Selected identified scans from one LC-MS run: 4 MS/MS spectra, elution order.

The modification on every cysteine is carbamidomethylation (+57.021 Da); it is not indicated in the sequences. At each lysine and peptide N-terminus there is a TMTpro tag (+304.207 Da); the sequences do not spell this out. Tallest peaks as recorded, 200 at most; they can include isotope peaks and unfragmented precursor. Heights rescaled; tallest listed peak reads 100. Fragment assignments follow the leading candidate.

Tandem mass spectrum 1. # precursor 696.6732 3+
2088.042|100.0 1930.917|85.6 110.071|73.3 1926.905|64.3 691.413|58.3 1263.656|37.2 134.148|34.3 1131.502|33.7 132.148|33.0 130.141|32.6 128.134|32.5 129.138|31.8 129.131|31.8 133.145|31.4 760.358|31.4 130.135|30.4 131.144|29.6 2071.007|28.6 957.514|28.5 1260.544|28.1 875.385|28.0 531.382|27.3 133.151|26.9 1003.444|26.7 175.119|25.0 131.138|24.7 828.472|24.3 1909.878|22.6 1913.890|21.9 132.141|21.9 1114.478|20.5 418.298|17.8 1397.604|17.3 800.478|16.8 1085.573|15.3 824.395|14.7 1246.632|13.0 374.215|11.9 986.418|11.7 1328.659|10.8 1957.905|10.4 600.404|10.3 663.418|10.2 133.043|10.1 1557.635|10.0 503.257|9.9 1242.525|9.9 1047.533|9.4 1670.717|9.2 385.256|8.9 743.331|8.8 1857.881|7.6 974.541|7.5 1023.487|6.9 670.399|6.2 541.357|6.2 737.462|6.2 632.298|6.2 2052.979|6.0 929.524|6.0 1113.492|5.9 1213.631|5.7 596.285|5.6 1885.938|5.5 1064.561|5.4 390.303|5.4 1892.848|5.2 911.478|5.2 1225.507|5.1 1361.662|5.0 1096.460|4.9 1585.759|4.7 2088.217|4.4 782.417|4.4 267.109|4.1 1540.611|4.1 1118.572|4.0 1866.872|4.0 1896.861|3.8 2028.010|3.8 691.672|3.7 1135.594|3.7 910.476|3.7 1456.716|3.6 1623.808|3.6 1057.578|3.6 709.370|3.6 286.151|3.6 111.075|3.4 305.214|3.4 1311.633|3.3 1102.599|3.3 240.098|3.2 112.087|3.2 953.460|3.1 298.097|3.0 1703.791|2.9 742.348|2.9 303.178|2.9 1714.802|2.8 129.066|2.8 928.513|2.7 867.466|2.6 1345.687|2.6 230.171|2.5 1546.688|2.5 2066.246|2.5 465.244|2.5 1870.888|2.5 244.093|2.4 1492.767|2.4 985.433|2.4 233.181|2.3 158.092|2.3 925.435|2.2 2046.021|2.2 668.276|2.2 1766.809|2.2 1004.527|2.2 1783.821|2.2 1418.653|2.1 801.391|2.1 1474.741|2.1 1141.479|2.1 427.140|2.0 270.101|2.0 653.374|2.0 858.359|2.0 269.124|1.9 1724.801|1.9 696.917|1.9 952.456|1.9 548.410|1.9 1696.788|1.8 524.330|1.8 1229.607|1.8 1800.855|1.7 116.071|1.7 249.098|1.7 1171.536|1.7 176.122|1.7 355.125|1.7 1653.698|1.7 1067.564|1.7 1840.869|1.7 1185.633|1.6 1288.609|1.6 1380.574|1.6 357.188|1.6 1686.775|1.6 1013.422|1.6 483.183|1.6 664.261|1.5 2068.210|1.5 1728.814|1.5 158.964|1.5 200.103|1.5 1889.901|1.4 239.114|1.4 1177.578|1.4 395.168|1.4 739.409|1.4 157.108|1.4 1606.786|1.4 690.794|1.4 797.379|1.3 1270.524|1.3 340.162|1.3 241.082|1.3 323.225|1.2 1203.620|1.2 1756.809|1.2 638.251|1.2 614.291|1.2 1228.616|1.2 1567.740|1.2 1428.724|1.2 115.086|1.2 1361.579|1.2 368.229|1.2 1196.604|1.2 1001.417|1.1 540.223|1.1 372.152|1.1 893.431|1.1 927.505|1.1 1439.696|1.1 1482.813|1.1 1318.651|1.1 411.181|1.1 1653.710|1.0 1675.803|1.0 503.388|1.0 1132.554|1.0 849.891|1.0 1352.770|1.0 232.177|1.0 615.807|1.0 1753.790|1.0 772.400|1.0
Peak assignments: 110.071: Imm-H | 691.413: b3 | 134.148: reporter ion | 1131.502: y9 | 132.148: reporter ion | 130.141: reporter ion | 128.134: reporter ion | 129.138: reporter ion | 129.131: reporter ion | 133.145: reporter ion | 760.358: y6 | 130.135: reporter ion | 131.144: reporter ion | 957.514: b5 | 1260.544: y10 | 875.385: y7 | 531.382: b2 | 133.151: reporter ion | 1003.444: y8 | 175.119: y1 | 131.138: reporter ion | 828.472: b4 | 1913.890: b13 | 132.141: reporter ion | 1114.478: y9-NH3 | 418.298: b1 | 1397.604: y11 | 800.478: a4 | 1085.573: b6 | 374.215: y3 | 986.418: y8-NH3 | 1328.659: b8 | 663.418: a3 | 133.043: Imm-C(cam) | 1557.635: y12 | 503.257: y4 | 1242.525: y10-H2O | 1670.717: y13 | 743.331: y6-NH3 | 632.298: y5 | 929.524: a5 | 1113.492: y9-H2O | 1213.631: b7 | 390.303: a1 | 1585.759: b10 | 267.109: internal HE | 1540.611: y12-NH3 | 1896.861: b13-NH3 | 1456.716: b9 | 1057.578: a6 | 286.151: y2-NH3 | 111.075: Imm-H 13C | 305.214: tag ion | 1311.633: b8-NH3 | 112.087: Imm-R-NH3 | 298.097: internal CH | 742.348: y6-H2O | 303.178: y2 | 1714.802: b11 | 244.093: internal QD | 985.433: y8-H2O | 158.092: y1-NH3 | 427.140: internal CHE | 270.101: internal CH-CO | 858.359: y7-NH3 | 1696.788: b11-H2O | 249.098: internal HE-H2O | 176.122: y1 13C | 1653.698: y13-NH3 | 1067.564: b6-H2O | 1185.633: a7 | 1380.574: y11-NH3 | 357.188: y3-NH3 | 200.103: internal AQ | 239.114: internal HE-CO | 395.168: internal HEQ | 157.108: y1-H2O | 690.794: y11-NH3++ | 614.291: y5-H2O | 1567.740: b10-H2O | 1428.724: a9 | 1196.604: b7-NH3 | 540.223: internal LCHE | 372.152: internal QQD | 893.431: b12++ | 1439.696: b9-NH3 | 411.181: internal LCH | 503.388: a2
Sequences that fit:
1. ILCHEQQDQEEAQR (confidence 0.99)
Mods: only the fixed ones; Elemental formula: C79[13C]7H139N25[15N]2O31S; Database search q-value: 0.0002; Order not shown by the fragments: none
Likely co-fragmented peptide: CMIDQAHQEERPIR, 3+, precursor 696.35. Ions: 385.256: y3 | 541.357: y4 | 596.285: b2 | 670.399: y5 | 709.370: b3 | 824.395: b4 | 927.505: y7 | 952.456: b5 | 1023.487: b6 | 1064.561: y8 | 1135.594: y9 | 1263.656: y10 | 1288.609: b8 | 1546.688: b10

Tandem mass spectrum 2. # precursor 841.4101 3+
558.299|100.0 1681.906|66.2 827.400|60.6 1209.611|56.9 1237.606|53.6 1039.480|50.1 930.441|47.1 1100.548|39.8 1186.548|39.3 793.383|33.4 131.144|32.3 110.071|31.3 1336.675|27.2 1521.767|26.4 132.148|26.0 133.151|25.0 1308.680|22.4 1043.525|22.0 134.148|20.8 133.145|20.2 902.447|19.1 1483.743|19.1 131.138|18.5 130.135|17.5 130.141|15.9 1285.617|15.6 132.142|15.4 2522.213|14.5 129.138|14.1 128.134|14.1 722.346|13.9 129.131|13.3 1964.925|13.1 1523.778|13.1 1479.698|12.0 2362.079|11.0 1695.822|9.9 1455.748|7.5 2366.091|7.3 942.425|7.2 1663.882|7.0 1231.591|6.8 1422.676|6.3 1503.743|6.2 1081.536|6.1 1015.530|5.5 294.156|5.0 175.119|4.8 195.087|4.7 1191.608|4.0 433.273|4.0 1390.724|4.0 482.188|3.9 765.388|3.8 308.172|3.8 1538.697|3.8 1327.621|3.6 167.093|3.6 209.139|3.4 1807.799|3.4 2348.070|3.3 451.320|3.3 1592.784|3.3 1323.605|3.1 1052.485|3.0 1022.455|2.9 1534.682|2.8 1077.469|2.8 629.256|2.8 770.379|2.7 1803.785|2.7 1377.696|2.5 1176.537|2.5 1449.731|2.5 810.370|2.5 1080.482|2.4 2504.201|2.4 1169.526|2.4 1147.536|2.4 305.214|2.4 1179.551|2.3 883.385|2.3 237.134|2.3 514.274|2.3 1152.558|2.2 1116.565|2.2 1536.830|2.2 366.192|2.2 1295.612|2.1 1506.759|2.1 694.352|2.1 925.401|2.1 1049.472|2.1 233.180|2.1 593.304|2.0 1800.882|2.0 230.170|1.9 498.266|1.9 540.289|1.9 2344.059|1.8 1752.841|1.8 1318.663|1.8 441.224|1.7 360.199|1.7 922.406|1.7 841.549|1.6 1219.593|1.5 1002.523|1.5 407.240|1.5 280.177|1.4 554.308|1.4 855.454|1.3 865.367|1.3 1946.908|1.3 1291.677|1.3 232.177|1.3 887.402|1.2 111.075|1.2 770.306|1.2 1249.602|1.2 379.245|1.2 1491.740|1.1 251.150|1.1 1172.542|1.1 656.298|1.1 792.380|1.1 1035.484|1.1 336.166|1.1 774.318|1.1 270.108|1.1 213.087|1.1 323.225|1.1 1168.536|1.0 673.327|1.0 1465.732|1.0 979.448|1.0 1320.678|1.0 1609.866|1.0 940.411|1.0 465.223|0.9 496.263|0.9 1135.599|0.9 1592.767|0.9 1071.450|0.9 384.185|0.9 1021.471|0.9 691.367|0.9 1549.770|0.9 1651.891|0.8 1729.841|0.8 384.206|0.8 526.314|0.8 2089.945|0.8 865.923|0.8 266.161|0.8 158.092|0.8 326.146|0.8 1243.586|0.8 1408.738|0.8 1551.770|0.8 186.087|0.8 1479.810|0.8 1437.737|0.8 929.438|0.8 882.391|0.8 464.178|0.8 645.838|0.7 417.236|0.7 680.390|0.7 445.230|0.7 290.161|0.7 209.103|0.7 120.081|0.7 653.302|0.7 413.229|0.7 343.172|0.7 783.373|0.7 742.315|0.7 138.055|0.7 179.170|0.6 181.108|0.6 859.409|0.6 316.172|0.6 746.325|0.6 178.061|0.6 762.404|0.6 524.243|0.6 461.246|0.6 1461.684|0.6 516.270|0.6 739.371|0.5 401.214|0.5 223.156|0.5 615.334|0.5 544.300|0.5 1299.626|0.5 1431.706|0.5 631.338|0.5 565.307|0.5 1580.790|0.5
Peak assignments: 558.299: y5 | 827.400: y8 | 1209.611: a8 | 1237.606: b8 | 1039.480: y10 | 930.441: b5 | 1100.548: b7 | 1186.548: y11 | 793.383: b4 | 131.144: reporter ion | 110.071: Imm-H | 1336.675: b9 | 132.148: reporter ion | 133.151: reporter ion | 1308.680: a9 | 1043.525: b6 | 134.148: reporter ion | 133.145: reporter ion | 902.447: a5 | 1483.743: b10 | 131.138: reporter ion | 130.135: reporter ion | 130.141: reporter ion | 1285.617: y12 | 132.142: reporter ion | 2522.213: prec | 129.138: reporter ion | 128.134: reporter ion | 722.346: b3 | 129.131: reporter ion | 1964.925: b15 | 1479.698: y14 | 1695.822: b12 | 1455.748: a10 | 942.425: y9 | 1422.676: y13 | 1015.530: a6 | 294.156: internal GHV | 175.119: y1 | 195.087: internal GH | 433.273: b1 | 482.188: internal PDGPD | 765.388: a4 | 308.172: internal HLG | 167.093: internal GH-CO | 209.139: internal HV-CO | 1592.784: y15 | 1022.455: y10-NH3 | 770.379: y7 | 810.370: y8-NH3 | 1169.526: y11-NH3 | 305.214: tag ion | 237.134: internal HV | 694.352: a3 | 925.401: y9-NH3 | 593.304: b2 | 1800.882: y17 | 540.289: y5-H2O | 1752.841: b13 | 1318.663: b9-H2O | 441.224: internal GHVF | 360.199: y3 | 1219.593: b8-H2O | 407.240: internal LGHV | 1946.908: b15-H2O | 111.075: Imm-H 13C | 251.150: internal HL | 656.298: y6-NH3 | 270.108: internal PDG | 213.087: internal PD | 1168.536: y11-H2O | 673.327: y6 | 1465.732: b10-H2O | 384.185: internal PTGQ | 1021.471: y10-H2O | 1729.841: y16 | 384.206: internal HVF | 2089.945: y19 | 158.092: y1-NH3 | 186.087: internal GQ | 445.230: internal HLGH | 209.103: internal AH | 120.081: Imm-F | 343.172: y3-NH3 | 181.108: internal AH-CO | 461.246: y4 | 1461.684: y14-H2O | 223.156: internal HL-CO | 565.307: a2 | 1580.790: b11
Sequences that fit:
1. QCEAHLGHVFPDGPDPTGQR (confidence 0.99)
Mods: only the fixed ones; Elemental formula: C102[13C]7H165N31[15N]2O34S; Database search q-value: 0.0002; Order not shown by the fragments: G18-Q19

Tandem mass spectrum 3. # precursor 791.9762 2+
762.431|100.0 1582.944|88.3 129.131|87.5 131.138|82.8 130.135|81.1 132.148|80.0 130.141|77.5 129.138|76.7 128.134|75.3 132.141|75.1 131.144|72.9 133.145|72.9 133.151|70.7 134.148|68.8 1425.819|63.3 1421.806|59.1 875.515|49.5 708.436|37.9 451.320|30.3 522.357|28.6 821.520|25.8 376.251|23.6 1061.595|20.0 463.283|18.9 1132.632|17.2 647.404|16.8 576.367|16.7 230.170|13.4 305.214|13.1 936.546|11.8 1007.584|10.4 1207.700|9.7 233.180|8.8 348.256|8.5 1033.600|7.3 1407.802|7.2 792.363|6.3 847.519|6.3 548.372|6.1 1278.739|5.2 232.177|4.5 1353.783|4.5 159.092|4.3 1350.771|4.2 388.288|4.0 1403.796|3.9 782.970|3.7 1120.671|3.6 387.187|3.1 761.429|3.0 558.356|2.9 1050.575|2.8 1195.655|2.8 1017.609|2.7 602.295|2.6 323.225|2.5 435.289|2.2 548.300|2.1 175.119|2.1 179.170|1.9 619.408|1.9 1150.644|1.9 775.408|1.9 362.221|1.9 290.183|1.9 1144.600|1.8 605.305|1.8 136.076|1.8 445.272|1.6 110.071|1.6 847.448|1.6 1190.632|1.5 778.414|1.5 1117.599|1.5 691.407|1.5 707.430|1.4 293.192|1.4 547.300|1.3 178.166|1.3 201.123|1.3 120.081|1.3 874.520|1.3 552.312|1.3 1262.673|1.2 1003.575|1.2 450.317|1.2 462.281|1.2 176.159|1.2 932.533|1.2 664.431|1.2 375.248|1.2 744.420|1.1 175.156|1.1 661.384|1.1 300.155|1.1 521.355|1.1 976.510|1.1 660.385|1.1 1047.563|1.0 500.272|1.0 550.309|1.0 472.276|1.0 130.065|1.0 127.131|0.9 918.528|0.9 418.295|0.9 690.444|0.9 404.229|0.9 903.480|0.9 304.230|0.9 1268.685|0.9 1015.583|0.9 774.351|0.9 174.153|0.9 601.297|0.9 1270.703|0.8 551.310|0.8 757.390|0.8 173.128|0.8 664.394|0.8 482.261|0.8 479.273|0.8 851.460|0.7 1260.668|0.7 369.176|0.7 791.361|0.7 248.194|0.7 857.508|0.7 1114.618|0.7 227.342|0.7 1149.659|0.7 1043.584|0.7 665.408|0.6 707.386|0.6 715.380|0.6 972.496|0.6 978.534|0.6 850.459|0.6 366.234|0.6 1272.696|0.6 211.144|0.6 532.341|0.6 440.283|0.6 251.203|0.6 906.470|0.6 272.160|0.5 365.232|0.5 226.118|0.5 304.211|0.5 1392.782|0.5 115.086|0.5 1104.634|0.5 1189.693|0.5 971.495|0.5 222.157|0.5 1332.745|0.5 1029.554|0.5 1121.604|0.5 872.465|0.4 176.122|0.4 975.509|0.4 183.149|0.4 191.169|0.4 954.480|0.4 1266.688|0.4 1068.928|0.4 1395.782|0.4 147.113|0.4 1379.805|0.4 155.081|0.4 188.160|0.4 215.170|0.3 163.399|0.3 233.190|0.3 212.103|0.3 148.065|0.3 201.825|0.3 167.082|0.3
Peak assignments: 762.431: b5 | 1582.944: prec | 129.131: reporter ion | 131.138: reporter ion | 130.135: reporter ion | 132.148: reporter ion | 130.141: reporter ion | 129.138: reporter ion | 128.134: reporter ion | 132.141: reporter ion | 131.144: reporter ion | 133.145: reporter ion | 133.151: reporter ion | 134.148: reporter ion | 875.515: b6 | 708.436: y3 | 451.320: y1 | 522.357: y2 | 821.520: y4 | 376.251: b1 | 1061.595: b7 | 463.283: b2 | 1132.632: b8 | 647.404: b4 | 576.367: b3 | 305.214: tag ion | 936.546: y5 | 1007.584: y6 | 1207.700: y8 | 348.256: a1 | 1033.600: a7 | 847.519: a6 | 548.372: a3 | 159.092: Imm-W | 782.970: prec-H2O++ | 1120.671: y7 | 387.187: internal SLAD | 558.356: b3-H2O | 435.289: a2 | 619.408: a4 | 445.272: b2-H2O | 691.407: y3-NH3 | 201.123: internal SL | 744.420: b5-H2O | 300.155: internal LAD | 127.131: reporter ion | 918.528: y5-H2O | 173.128: internal SL-CO | 857.508: b6-H2O | 1114.618: b8-H2O | 1043.584: b7-H2O | 272.160: internal SLA | 1104.634: a8 | 1189.693: y8-H2O
Sequences that fit:
1. ASLADIWAK (confidence 0.99)
Mods: only the fixed ones; Elemental formula: C61[13C]14H121N13[15N]4O19; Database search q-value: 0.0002; Order not shown by the fragments: none

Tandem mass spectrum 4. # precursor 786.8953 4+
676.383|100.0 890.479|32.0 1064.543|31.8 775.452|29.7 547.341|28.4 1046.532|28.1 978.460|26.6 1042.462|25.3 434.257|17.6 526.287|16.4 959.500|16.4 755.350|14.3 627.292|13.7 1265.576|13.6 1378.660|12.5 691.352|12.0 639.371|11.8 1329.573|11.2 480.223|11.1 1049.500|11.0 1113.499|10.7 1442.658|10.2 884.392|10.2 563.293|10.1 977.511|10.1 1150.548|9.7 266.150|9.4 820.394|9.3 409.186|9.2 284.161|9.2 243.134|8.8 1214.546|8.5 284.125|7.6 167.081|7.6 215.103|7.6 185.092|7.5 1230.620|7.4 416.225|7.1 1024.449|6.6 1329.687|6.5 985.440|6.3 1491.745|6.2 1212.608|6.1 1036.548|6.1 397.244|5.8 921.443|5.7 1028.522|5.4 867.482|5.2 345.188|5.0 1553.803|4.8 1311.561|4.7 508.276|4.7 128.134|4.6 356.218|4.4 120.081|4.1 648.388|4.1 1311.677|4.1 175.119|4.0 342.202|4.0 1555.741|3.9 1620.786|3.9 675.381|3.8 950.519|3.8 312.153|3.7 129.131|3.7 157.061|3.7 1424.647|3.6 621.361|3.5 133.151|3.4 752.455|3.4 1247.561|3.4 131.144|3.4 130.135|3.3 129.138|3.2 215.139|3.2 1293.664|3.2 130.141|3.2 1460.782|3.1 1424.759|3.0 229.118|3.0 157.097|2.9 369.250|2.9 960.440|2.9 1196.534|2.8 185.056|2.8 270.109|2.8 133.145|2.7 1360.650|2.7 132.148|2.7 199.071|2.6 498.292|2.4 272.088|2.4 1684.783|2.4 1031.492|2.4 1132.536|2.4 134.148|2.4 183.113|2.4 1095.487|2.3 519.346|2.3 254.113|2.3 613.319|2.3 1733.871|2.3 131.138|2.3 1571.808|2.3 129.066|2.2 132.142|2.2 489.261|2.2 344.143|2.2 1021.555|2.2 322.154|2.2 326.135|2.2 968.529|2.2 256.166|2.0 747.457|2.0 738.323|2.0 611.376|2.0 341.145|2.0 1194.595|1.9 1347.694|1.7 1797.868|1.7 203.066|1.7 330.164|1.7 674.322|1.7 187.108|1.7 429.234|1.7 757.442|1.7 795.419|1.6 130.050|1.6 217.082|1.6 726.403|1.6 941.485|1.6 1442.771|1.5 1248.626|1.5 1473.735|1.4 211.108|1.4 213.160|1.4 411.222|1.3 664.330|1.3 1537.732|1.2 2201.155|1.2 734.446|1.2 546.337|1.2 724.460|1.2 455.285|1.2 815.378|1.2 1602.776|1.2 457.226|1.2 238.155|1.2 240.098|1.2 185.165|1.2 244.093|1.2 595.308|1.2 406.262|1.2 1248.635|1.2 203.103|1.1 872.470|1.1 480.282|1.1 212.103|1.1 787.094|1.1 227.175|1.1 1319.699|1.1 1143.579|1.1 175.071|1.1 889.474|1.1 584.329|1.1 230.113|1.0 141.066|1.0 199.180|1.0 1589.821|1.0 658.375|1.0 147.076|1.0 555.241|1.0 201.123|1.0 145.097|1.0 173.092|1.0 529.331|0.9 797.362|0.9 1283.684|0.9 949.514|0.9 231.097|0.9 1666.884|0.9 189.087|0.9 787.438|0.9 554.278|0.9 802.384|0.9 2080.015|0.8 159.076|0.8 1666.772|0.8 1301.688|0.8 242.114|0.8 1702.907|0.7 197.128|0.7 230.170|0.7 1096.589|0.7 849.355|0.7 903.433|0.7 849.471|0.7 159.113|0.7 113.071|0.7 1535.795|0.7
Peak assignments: 676.383: b3 | 890.479: b5 | 1064.543: b7 | 775.452: b4 | 547.341: b2 | 1046.532: b7-H2O | 978.460: y9-CH4SO | 1042.462: y9 | 434.257: b1 | 526.287: internal PSVLE | 959.500: b6-H2O | 755.350: y6 | 627.292: y5 | 1265.576: y12-CH4SO | 1378.660: y13-CH4SO | 691.352: y6-CH4SO | 639.371: internal PSVLEI | 1329.573: y12 | 480.223: y4 | 1049.500: y10-CH4SO | 1113.499: y10 | 1442.658: y13 | 884.392: y7 | 563.293: y5-CH4SO | 977.511: b6 | 1150.548: y11-CH4SO | 266.150: internal PSV-H2O | 820.394: y7-CH4SO | 409.186: y3 | 284.161: internal PSV | 243.134: internal IE | 1214.546: y11 | 167.081: internal SP-H2O | 215.103: internal VD | 185.092: internal SP | 1230.620: b9-H2O | 416.225: y4-CH4SO | 1024.449: y9-H2O | 1329.687: b10-H2O | 985.440: y8 | 1491.745: y14-CH4SO | 1036.548: a7 | 397.244: internal PSVL | 921.443: y8-CH4SO | 345.188: y3-CH4SO | 1311.561: y12-H2O | 128.134: reporter ion | 356.218: internal LEI | 120.081: Imm-F | 648.388: a3 | 175.119: y1 | 342.202: internal IEV | 1555.741: y14 | 1620.786: y15-CH4SO | 312.153: internal LDT-H2O | 129.131: reporter ion | 157.061: internal SS-H2O | 1424.647: y13-H2O | 133.151: reporter ion | 131.144: reporter ion | 130.135: reporter ion | 129.138: reporter ion | 215.139: internal IE-CO | 130.141: reporter ion | 1460.782: b11 | 229.118: internal EV | 157.097: internal SP-CO | 1196.534: y11-H2O | 185.056: internal DS-H2O | 133.145: reporter ion | 132.148: reporter ion | 199.071: internal DT-H2O | 1684.783: y15 | 134.148: reporter ion | 1095.487: y10-H2O | 519.346: a2 | 1733.871: y16-CH4SO | 131.138: reporter ion | 1571.808: b12-H2O | 129.066: internal AG | 132.142: reporter ion | 344.143: internal EVD | 322.154: y2 | 326.135: internal EVD-H2O | 747.457: a4 | 738.323: y6-NH3 | 1347.694: b10 | 1797.868: y16 | 203.066: internal DS | 330.164: internal LDT | 187.108: internal SV | 429.234: internal SVLE | 757.442: b4-H2O | 217.082: internal DT | 1442.771: b11-H2O | 1248.626: b9 | 211.108: internal EV-H2O | 213.160: internal VL | 1537.732: y14-H2O | 455.285: internal VLEI | 457.226: internal IEVD | 185.165: internal VL-CO | 406.262: a1 | 203.103: internal TE-CO | 872.470: b5-H2O | 212.103: internal TAG-H2O | 227.175: internal IL | 1319.699: a10 | 1143.579: b8-H2O | 175.071: internal SS | 230.113: internal TAG | 141.066: internal GT-H2O | 199.180: internal IL-CO | 1589.821: b12 | 658.375: b3-H2O | 147.076: internal SS-CO | 201.123: internal EV-CO | 145.097: internal TA-CO | 173.092: internal TA | 529.331: b2-H2O | 949.514: a6 | 231.097: internal TE | 189.087: internal DT-CO | 159.076: internal GT | 1666.772: y15-H2O | 1702.907: b13 | 159.113: internal SV-CO
Sequences that fit:
1. EIEVDSSPSVLEILDTAGTEQFASM[+15.9949]R (confidence 0.99)
Mods: oxidation on M25; Elemental formula: C128[13C]7H219N31[15N]2O50S; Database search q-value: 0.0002; Order not shown by the fragments: P8-S9

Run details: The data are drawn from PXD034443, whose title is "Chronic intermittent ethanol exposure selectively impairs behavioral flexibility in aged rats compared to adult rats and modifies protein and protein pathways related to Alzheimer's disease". The biological material was derived from Rattus norvegicus. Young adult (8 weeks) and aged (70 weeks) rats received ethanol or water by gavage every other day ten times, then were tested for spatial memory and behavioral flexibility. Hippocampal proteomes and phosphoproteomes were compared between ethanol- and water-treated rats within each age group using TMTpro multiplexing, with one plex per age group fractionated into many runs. The sample: material: hippocampus; time: aged (70 weeks old at start); tmt mix: ethanol gavage and water gavage rats; fraction: 16. Proteins were digested with trypsin. Measurements were performed with Q Exactive HF as the instrument.